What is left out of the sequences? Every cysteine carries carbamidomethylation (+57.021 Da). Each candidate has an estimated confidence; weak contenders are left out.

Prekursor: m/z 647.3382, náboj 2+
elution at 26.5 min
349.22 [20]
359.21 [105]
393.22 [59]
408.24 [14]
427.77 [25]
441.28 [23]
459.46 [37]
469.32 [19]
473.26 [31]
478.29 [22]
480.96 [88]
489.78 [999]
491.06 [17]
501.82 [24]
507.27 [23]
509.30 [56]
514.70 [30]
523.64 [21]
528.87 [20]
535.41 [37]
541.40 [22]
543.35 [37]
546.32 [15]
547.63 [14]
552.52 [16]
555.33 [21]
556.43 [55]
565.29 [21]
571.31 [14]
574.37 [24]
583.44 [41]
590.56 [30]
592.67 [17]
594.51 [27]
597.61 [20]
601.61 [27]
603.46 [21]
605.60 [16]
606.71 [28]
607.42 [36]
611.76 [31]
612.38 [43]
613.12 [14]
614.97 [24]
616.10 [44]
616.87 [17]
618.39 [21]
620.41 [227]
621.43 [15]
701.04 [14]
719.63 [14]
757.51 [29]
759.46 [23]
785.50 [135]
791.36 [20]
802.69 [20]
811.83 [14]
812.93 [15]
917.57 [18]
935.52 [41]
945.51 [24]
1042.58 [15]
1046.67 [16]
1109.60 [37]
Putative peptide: (fo)-RPPGVLHCTTK
Posterior probability: 0.60
Competing matches: another sequence or form [0.40]
Fragment annotation: 349.22 (y3+), 509.30 (y4+), 759.46 (y6+), 1109.60 (y10+), 535.41 (b5+), 785.50 (b7+), 945.51 (b8+), 620.41 (a6+), 757.51 (a7+)

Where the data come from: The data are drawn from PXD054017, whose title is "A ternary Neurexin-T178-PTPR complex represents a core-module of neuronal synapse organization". The study covers Mus musculus and Rattus norvegicus. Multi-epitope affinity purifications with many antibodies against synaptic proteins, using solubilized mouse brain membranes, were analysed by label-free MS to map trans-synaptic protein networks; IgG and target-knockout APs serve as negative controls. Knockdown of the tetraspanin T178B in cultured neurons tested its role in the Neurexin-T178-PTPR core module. Recorded for this sample: material: brain membrane fraction; treatment: affinity purification with anti-GBRG2; method: Orbitrap Elite, CID top10. Digestion: trypsin. Fragment m/z values are accurate only to about 0.5.